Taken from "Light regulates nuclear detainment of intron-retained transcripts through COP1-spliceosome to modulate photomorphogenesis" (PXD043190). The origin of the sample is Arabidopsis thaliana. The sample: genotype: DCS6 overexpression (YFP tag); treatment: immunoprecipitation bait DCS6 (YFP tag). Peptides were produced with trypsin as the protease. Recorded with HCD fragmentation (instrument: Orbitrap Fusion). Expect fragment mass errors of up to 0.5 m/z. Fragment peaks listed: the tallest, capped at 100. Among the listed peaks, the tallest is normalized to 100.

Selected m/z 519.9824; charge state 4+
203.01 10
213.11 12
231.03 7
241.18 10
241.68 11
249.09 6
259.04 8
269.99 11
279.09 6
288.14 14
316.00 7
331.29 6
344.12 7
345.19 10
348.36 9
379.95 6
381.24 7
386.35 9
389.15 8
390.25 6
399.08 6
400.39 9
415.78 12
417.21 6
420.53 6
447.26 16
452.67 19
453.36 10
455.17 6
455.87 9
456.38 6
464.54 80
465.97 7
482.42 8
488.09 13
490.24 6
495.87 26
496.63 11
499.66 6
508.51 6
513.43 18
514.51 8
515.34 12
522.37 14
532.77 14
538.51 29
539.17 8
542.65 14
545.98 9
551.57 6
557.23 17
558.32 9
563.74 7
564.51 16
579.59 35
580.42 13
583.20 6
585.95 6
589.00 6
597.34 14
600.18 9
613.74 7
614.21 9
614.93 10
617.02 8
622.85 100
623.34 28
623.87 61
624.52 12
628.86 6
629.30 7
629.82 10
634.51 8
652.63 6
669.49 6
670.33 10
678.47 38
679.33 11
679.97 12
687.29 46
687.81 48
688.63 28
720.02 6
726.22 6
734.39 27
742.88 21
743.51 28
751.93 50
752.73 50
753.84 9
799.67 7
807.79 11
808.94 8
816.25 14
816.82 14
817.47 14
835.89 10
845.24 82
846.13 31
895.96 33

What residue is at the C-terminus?
That is arginine (R).

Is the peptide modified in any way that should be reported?
Negative.

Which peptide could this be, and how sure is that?
SAETGEEESDDQNKPERR (prob. 0.99)

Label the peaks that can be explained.
288.14 (b3); 331.29 (y2); 389.15 (b4); 400.39 (y6 2+); 464.54 (y7 2+); 557.23 (y4 or b6-H2O); 579.59 (y9 2+); 622.85 (y10 2+); 687.29 (y11 2+); 751.93 (y12 2+); 845.24 (y14 2+)